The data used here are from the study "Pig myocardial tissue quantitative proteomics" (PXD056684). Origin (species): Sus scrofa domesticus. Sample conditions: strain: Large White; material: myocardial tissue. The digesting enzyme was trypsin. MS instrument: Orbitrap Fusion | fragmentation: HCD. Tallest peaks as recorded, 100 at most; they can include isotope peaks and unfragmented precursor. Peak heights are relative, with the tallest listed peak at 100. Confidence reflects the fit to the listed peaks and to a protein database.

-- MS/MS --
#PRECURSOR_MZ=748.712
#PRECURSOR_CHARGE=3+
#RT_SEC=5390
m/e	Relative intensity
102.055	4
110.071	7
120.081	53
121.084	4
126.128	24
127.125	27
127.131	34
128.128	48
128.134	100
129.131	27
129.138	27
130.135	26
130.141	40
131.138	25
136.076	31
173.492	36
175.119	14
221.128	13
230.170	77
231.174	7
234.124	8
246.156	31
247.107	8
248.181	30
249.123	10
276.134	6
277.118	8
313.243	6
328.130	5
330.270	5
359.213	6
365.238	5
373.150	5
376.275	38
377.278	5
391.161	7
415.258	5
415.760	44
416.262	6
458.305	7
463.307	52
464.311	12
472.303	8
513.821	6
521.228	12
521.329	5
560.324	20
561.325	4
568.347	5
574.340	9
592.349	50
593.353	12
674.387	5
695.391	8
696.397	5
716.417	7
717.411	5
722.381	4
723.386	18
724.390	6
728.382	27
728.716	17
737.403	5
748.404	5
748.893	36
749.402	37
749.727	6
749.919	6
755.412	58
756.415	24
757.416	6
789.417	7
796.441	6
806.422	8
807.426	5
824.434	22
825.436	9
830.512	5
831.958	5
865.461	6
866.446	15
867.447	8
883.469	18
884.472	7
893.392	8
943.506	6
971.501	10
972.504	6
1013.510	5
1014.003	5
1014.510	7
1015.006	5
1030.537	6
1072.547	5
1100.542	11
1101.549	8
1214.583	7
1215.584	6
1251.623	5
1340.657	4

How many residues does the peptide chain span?
Residue count: 14.

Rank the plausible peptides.
  SDK(tmt)YTFENFQYESK(tmt), very strong

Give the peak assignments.
102.055 = imm(E) | 120.081 = imm(F) | 121.084 = imm(F) M+1 | 126.128 = reporter ion | 127.125 = reporter ion | 127.131 = reporter ion | 128.128 = reporter ion | 128.134 = reporter ion | 129.131 = reporter ion | 129.138 = reporter ion | 130.135 = reporter ion | 130.141 = reporter ion | 131.138 = reporter ion | 136.076 = imm(Y) | 221.128 = int TF-28 | 230.170 = whole tag | 231.174 = whole tag M+1 | 249.123 = int TF | 276.134 = int FQ | 277.118 = int FE | 373.150 = int FEN-18 | 376.275 = y1 | 377.278 = y1 M+1 | 391.161 = int FEN | 463.307 = y2 | 464.311 = y2 M+1 | 521.329 = int K(tmt)Y | 560.324 = b3 | 561.325 = b3 M+1 | 574.340 = y3-18 | 592.349 = y3 | 593.353 = y3 M+1 | 695.391 = a4 | 696.397 = a4 M+1 | 723.386 = b4 | 724.390 = b4 M+1 | 737.403 = y4-18 | 755.412 = y4 | 756.415 = y4 M+1 | 757.416 = y4 M+2 | 796.441 = a5 | 806.422 = b5-18 | 807.426 = b5-18 M+1 | 824.434 = b5 | 825.436 = b5 M+1 | 865.461 = y5-18 | 866.446 = y5-17 | 867.447 = y5-17 M+1 | 883.469 = y5 | 884.472 = y5 M+1 | 943.506 = a6 | 971.501 = b6 | 972.504 = b6 M+1 | 1013.510 = y6-17 | 1030.537 = y6 | 1072.547 = a7 | 1100.542 = b7 | 1101.549 = b7 M+1 | 1214.583 = b8 | 1215.584 = b8 M+1

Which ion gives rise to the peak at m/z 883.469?
The ion observed at m/z 883.469 is y5. It represents the last 5 residues (QYESK), charge 1+.

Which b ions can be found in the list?
b3, b4, b5, b6, b7 and b8.

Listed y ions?
y1, y2, y3, y4, y5 and y6.